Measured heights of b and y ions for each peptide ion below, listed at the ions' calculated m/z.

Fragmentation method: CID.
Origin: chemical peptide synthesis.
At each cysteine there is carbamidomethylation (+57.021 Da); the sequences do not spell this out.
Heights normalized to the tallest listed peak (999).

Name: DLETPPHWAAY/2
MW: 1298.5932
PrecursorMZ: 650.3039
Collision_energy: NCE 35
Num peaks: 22
229.118 110 b2
253.118 70 y2
324.155 10 y3
358.161 120 b3
372.677 10 y6++
421.203 40 y7++
459.209 410 b4
471.727 30 y8++
510.235 30 y4
524.248 30 b9++
536.248 110 y9++
556.261 80 b5
559.767 330 b10++
592.790 50 y10++
744.346 50 y6
790.373 30 b7
841.399 999 y7
942.447 380 y8
976.452 20 b8
1047.489 160 b9
1071.489 120 y9
1118.526 220 b10

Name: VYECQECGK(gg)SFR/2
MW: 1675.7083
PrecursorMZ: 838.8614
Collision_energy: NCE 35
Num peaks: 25
263.139 70 b2
322.187 130 y2
392.182 70 b3
409.219 779 y3
499.230 20 y7++
552.212 50 b4
563.259 30 y8++
634.755 180 b9++
643.274 569 y9++
651.357 190 y4
680.271 100 b5
707.796 370 y10++
708.379 999 y5
789.327 420 y11++
809.313 210 b6
868.409 759 y6
969.344 110 b7
997.452 569 y7
1026.366 40 b8
1125.511 340 y8
1268.503 450 b9
1285.541 310 y9
1355.536 70 b10
1414.584 140 y10
1502.604 100 b11

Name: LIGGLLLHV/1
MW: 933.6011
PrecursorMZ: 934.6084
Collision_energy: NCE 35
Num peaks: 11
341.218 80 b4
368.229 110 y3
454.302 190 b5
481.313 50 y4
567.386 450 b6
594.397 20 y5
651.419 40 y6
680.471 250 b7
708.440 280 y7
817.529 999 b8
821.524 40 y8

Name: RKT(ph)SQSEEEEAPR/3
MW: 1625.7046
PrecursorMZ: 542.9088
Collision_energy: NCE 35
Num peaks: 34
175.119 90 y1
233.612 30 b3++
236.629 20 y4++
272.172 509 y2
285.203 370 b2
301.151 60 y5++
341.158 140 b5++
343.209 769 y3
365.672 40 y6++
384.674 140 b6++
430.193 20 y7++
449.195 240 b7++
466.217 180 b3
472.251 979 y4
473.709 470 y8++
513.716 450 b8++
537.739 20 y9++
553.249 30 b4
578.238 300 b9++
581.255 280 y10++
601.294 979 y5
642.759 210 b10++
671.762 30 y11++
678.277 280 b11++
681.308 90 b5
726.804 70 b12++
730.337 999 y6
735.809 70 y12++
768.340 30 b6
859.379 320 y7
897.383 40 b7
946.411 440 y8
1026.425 20 b8
1161.502 20 y10

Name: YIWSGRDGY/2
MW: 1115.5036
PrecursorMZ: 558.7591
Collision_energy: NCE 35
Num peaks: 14
277.155 270 b2
420.685 260 y7++
463.234 90 b3
468.222 20 b8++
477.227 10 y8++
510.231 10 y4
550.266 100 b4
567.252 160 y5
654.284 260 y6
763.389 20 b6
840.363 999 y7
878.416 10 b7
935.437 20 b8
953.448 10 y8

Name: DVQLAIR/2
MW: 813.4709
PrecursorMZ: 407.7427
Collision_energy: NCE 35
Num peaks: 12
175.119 140 y1
215.103 360 b2
288.203 190 y2
300.695 599 y5++
343.161 330 b3
350.229 30 y6++
359.240 420 y3
456.245 210 b4
472.324 629 y4
527.282 160 b5
600.383 999 y5
640.366 130 b6

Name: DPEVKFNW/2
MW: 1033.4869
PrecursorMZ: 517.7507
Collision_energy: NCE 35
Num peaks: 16
205.097 999 y1
213.087 128 b2
319.140 105 y2
342.130 349 b3
358.684 12 b6++
411.711 35 y6++
415.706 116 b7++
441.198 244 b4
460.237 325 y7++
466.208 46 y3
569.293 23 b5
594.303 441 y4
693.372 325 y5
716.361 418 b6
822.414 197 y6
830.404 790 b7

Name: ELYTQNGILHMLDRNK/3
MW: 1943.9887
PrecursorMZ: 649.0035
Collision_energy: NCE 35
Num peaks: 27
209.132 20 y3++
243.134 50 b2
261.156 10 y2
388.708 100 y6++
406.197 20 b3
417.257 70 y3
457.237 80 y7++
507.245 20 b4
513.779 460 y8++
532.284 40 y4
570.321 70 y9++
585.301 50 b10++
598.832 370 y10++
635.304 30 b5
655.854 669 y11++
707.363 10 b12++
719.883 719 y12++
749.346 20 b6
764.877 20 b13++
770.407 999 y13++
776.408 30 y6
806.368 10 b7
842.927 60 b14++
851.938 539 y14++
899.949 50 b15++
908.480 30 y15++
913.467 20 y7

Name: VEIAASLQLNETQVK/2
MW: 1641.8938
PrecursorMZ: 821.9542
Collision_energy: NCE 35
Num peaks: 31
246.181 31 y2
342.202 51 b3
374.240 82 y3
413.239 61 b4
475.287 153 y4
480.261 10 y8++
484.277 71 b5
536.803 10 y9++
571.309 51 b6
580.320 10 y10++
604.330 112 y5
615.838 41 y11++
651.357 41 y12++
684.393 112 b7
707.899 153 y13++
718.373 336 y6
772.420 31 y14++
812.451 999 b8
831.457 255 y7
925.535 224 b9
959.516 316 y8
1039.578 71 b10
1072.600 153 y9
1159.632 377 y10
1168.621 173 b11
1230.669 122 y11
1269.668 245 b12
1301.706 92 y12
1397.727 173 b13
1414.790 102 y13
1496.796 235 b14

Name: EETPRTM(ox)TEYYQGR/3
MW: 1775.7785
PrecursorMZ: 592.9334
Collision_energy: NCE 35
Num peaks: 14
232.140 100 y2
262.135 33 y4++
343.666 200 y5++
360.140 233 b3
458.712 100 y7++
523.262 599 y4
546.237 33 b9++
582.753 100 y9++
660.804 100 y10++
686.326 999 y5
709.330 899 y11++
759.854 366 y12++
815.368 100 y6
916.416 67 y7

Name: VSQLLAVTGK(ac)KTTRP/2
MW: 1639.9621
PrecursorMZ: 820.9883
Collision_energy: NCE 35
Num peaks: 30
272.172 10 y2
315.166 30 b3
373.219 20 y3
428.250 140 b4
474.267 160 y4
515.306 10 y9++
541.334 50 b5
550.825 40 y10++
584.358 20 b11++
602.362 80 y5
607.367 40 y11++
612.372 90 b6
663.909 60 y12++
711.440 70 b7
727.938 80 y13++
763.457 999 b14++
771.454 80 y14++
772.468 320 y6
812.488 360 b8
829.489 220 y7
869.509 20 b9
930.537 460 y8
1029.605 290 y9
1039.615 60 b10
1100.642 370 y10
1167.710 20 b11
1213.726 120 y11
1268.757 40 b12
1326.810 20 y12
1369.805 10 b13

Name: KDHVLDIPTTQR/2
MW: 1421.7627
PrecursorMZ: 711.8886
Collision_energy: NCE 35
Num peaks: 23
244.129 30 b2
303.178 10 y2
381.188 70 b3
404.225 40 y3
472.264 10 y8++
480.257 250 b4
505.273 30 y4
560.803 20 b10++
590.328 849 y10++
593.341 230 b5
602.326 899 y5
624.833 40 b11++
647.841 340 y11++
715.410 200 y6
821.452 420 b7
830.437 529 y7
943.521 999 y8
1019.552 20 b9
1042.589 260 y9
1120.600 20 b10
1179.648 110 y10
1248.658 30 b11
1294.675 30 y11

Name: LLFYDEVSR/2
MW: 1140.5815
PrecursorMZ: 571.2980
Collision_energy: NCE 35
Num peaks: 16
227.175 230 b2
262.151 40 y2
361.219 30 y3
374.244 90 b3
458.214 210 y7++
490.262 40 y4
514.756 30 y8++
537.307 40 b4
605.289 150 y5
652.334 30 b5
768.352 300 y6
781.377 10 b6
880.445 30 b7
915.421 999 y7
967.477 10 b8
1028.505 20 y8

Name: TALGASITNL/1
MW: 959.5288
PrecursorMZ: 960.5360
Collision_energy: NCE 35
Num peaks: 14
286.176 11 b3
343.198 32 b4
347.193 42 y3
414.235 74 b5
460.277 42 y4
501.267 126 b6
547.309 168 y5
614.351 463 b7
618.346 137 y6
675.367 410 y7
715.398 347 b8
788.451 999 y8
829.441 526 b9
859.488 32 y9